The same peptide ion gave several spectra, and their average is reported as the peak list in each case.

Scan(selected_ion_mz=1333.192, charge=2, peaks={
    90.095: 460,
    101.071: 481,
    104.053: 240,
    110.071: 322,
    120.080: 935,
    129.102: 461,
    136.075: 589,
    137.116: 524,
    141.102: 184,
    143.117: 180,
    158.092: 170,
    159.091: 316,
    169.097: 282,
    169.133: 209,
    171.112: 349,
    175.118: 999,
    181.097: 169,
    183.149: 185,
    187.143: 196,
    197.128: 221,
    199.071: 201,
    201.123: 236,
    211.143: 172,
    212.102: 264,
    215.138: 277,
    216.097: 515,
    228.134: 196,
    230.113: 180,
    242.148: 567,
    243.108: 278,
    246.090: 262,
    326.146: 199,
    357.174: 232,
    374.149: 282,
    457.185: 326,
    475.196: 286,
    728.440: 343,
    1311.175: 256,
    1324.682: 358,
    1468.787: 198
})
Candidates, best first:
* MNQTLLSSFGTPFERVENALAALR 0.60
Fragment ions: y1 175.118, immonium F 120.080, immonium Q 101.071, p-NH3++ 1324.682, y7 728.440, b4-H2O 457.185, b4 475.196, b3 374.149, b2 246.090, immonium M 104.053, y13-NH3 1468.787, y1-NH3 158.092

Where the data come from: The sample originates from Escherichia coli. The spectra were recorded with HCD fragmentation.